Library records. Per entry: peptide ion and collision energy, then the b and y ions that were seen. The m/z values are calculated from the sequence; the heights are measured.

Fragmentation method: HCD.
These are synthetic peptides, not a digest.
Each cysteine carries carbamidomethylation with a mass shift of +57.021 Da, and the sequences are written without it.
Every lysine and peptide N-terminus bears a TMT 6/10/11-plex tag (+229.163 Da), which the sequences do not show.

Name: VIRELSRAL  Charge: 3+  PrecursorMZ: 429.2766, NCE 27
132.102 0.703 "y1" / 203.139 0.203 "y2"
280.182 0.081 "y5(2+)" / 299.716 0.811 "b3(2+)"
329.239 0.500 "b1" / 359.240 0.068 "y3"
364.237 0.459 "b4(2+)" / 420.779 0.297 "b5(2+)"
422.754 0.054 "y7(2+)" / 442.323 0.446 "b2"
446.272 1.000 "y4" / 464.295 0.203 "b6(2+)"
479.296 0.162 "y8(2+)" / 559.356 0.608 "y5"
688.399 0.487 "y6"

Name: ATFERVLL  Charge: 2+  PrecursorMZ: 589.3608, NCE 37
132.102 0.067 "y1" / 245.186 0.173 "y2"
301.207 0.280 "b1" / 402.255 0.253 "b2"
417.737 1.000 "b5(2+)" / 467.271 0.213 "b6(2+)"
500.355 0.320 "y4" / 523.813 0.280 "b7(2+)"
549.323 0.613 "b3" / 629.398 0.080 "y5"
678.366 0.440 "b4" / 776.466 0.147 "y6"
834.467 0.067 "b5" / 877.514 0.387 "y7"

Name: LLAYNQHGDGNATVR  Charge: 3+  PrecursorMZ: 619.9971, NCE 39
175.119 0.390 "y1" / 274.187 0.050 "y2"
343.254 0.330 "b1" / 375.235 0.040 "y3"
446.272 0.050 "y4" / 456.338 0.500 "b2"
463.726 0.280 "y9(2+)" / 527.375 0.990 "b3"
535.303 0.040 "b7(2+)" / 560.315 0.030 "y5"
563.814 0.040 "b8(2+)" / 584.776 0.020 "y11(2+)"
617.337 0.620 "y6" / 621.327 0.040 "b9(2+)"
649.838 0.020 "b10(2+)" / 666.308 0.020 "y12(2+)"
690.439 0.470 "b4" / 701.827 0.010 "y13(2+)"
706.860 0.080 "b11(2+)" / 732.363 0.190 "y7"
742.378 0.040 "b12(2+)" / 758.369 0.010 "y14(2+)"
789.385 1.000 "y8" / 804.482 0.400 "b5"
926.444 0.240 "y9" / 932.540 0.200 "b6"
1054.502 0.030 "y10" / 1168.545 0.030 "y11"
1331.609 0.010 "y12"

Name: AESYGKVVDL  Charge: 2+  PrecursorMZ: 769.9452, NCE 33
301.207 0.110 "b1" / 430.250 0.140 "b2"
517.282 0.060 "b3" / 547.816 0.150 "b6(2+)"
597.350 0.280 "b7(2+)" / 646.884 0.320 "b8(2+)"
680.345 0.040 "b4" / 704.398 1.000 "b9(2+)"
737.367 0.020 "b5" / 859.545 0.040 "y6"
1022.608 0.020 "y7" / 1109.640 0.040 "y8"
1238.683 0.030 "y9"

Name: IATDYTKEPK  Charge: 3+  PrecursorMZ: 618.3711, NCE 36
343.254 0.420 "b1" / 376.276 0.140 "y1"
414.291 0.220 "b2" / 473.328 1.000 "y2"
480.318 0.120 "y4(2+)" / 515.339 0.080 "b3"
530.842 0.120 "y5(2+)" / 602.371 0.160 "y3"
626.371 0.190 "b7(2+)" / 630.366 0.710 "b4"
669.887 0.120 "y7(2+)" / 690.892 0.570 "b8(2+)"
720.411 0.250 "y8(2+)" / 739.419 0.020 "b9(2+)"
755.930 0.760 "y9(2+)" / 793.429 0.100 "b5"
894.477 0.070 "b6" / 959.629 0.040 "y4"
1060.677 0.030 "y5" / 1251.735 0.020 "b7"
1439.815 0.010 "y8"

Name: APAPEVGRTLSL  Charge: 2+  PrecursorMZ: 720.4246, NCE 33
219.134 0.050 "y2" / 301.207 1.000 "b1"
398.260 0.030 "b2" / 469.297 0.170 "b3"
486.280 0.100 "y9(2+)" / 504.295 0.110 "b8(2+)"
554.819 0.040 "b9(2+)" / 570.325 0.040 "y11(2+)"
589.367 0.010 "y5" / 611.361 0.050 "b10(2+)"
646.388 0.040 "y6" / 654.877 0.080 "b11(2+)"
695.393 0.170 "b5" / 745.457 0.140 "y7"
794.461 0.050 "b6" / 851.482 0.020 "b7"
874.499 0.010 "y8" / 971.552 0.130 "y9"
1042.589 0.030 "y10" / 1139.642 0.570 "y11"

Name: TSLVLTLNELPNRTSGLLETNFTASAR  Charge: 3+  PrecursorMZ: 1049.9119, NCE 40
175.119 0.830 "y1" / 246.156 0.080 "y2"
331.218 0.430 "b1" / 333.188 0.100 "y3"
404.225 0.100 "y4" / 418.250 0.640 "b2"
505.273 0.100 "y5" / 531.334 0.940 "b3"
630.402 1.000 "b4" / 652.341 0.110 "y6"
743.486 0.570 "b5" / 766.384 0.090 "y7"
812.426 0.040 "y15(2+)" / 844.534 0.470 "b6"
867.432 0.320 "y8" / 869.448 0.060 "y16(2+)"
917.974 0.070 "y17(2+)" / 957.618 0.070 "b7"
974.516 0.180 "y18(2+)" / 996.474 0.180 "y9"
1020.089 0.070 "b17(2+)" / 1071.661 0.130 "b8"
1109.559 0.120 "y10" / 1200.704 0.200 "b9"
1279.664 0.110 "y12" / 1313.788 0.080 "b10"
1366.696 0.200 "y13" / 1467.744 0.110 "y14"

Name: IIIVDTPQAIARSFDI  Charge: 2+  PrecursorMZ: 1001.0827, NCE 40
247.129 0.020 "y2" / 343.254 1.000 "b1"
456.338 0.710 "b2" / 569.422 0.360 "b3"
637.330 0.020 "y5" / 668.491 0.120 "b4"
708.367 0.050 "y6" / 760.972 0.020 "b12(2+)"
783.518 0.280 "b5" / 821.452 0.020 "y7"
884.565 0.140 "b6" / 892.489 0.030 "y8"
935.535 0.030 "b15(2+)" / 1109.677 0.010 "b8"
1117.600 0.090 "y10" / 1180.714 0.020 "b9"
1218.648 0.210 "y11" / 1333.675 0.040 "y12"
1432.743 0.060 "y13" / 1545.827 0.030 "y14"
1658.911 0.020 "y15"

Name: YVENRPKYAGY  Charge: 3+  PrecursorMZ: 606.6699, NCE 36
182.081 0.169 "y1" / 239.103 0.136 "y2"
310.140 0.034 "y3" / 393.234 0.373 "b1"
446.248 0.220 "b5(2+)" / 473.203 0.017 "y4"
492.302 0.678 "b2" / 542.311 0.068 "y7(2+)"
599.333 1.000 "y8(2+)" / 621.345 0.763 "b3"
663.854 0.119 "y9(2+)" / 713.388 0.373 "y10(2+)"
735.387 0.169 "b4" / 891.489 0.017 "b5"
927.514 0.441 "y6" / 988.541 0.034 "b6"
1326.700 0.017 "y9" / 1425.769 0.034 "y10"

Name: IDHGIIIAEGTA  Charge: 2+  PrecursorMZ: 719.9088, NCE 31
191.103 0.052 "y2" / 248.124 0.021 "y3"
343.254 0.021 "b1" / 377.167 0.021 "y4"
439.768 1.000 "b6(2+)" / 448.204 0.031 "y5"
458.281 0.062 "b2" / 496.311 0.365 "b7(2+)"
531.829 0.271 "b8(2+)" / 561.288 0.010 "y6"
595.340 0.052 "b3" / 596.350 0.167 "b9(2+)"
624.861 0.135 "b10(2+)" / 652.362 0.104 "b4"
675.385 0.052 "b11(2+)" / 765.446 0.229 "b5"
878.530 0.208 "b6" / 991.614 0.146 "b7"
1062.651 0.062 "b8" / 1191.693 0.021 "b9"
1248.715 0.010 "b10"

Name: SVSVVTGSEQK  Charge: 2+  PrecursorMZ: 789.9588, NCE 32
317.202 0.500 "b1" / 376.276 0.430 "y1"
416.271 0.640 "b2" / 503.303 0.590 "b3"
504.334 0.500 "y2" / 602.371 0.730 "b4"
633.377 0.160 "y3" / 701.440 0.820 "b5"
720.409 0.140 "y4" / 777.430 0.580 "y5"
802.487 0.330 "b6" / 859.509 0.120 "b7"
878.478 1.000 "y6" / 946.541 0.160 "b8"
977.547 0.790 "y7" / 1075.583 0.280 "b9"
1076.615 0.300 "y8" / 1163.647 0.730 "y9"
1203.642 0.220 "b10" / 1262.715 0.280 "y10"

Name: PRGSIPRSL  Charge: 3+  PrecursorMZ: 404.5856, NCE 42
132.102 0.190 "y1" / 219.134 0.100 "y2"
236.648 0.020 "y4(2+)" / 242.166 0.130 "b2(2+)"
270.676 0.150 "b3(2+)" / 314.192 0.440 "b4(2+)"
370.734 0.430 "b5(2+)" / 375.235 0.080 "y3"
443.267 0.030 "y8(2+)" / 472.288 1.000 "y4"
540.346 0.040 "b3" / 585.372 0.110 "y5"
627.378 0.080 "b4" / 672.404 0.040 "y6"
729.425 0.200 "y7" / 740.462 0.100 "b5"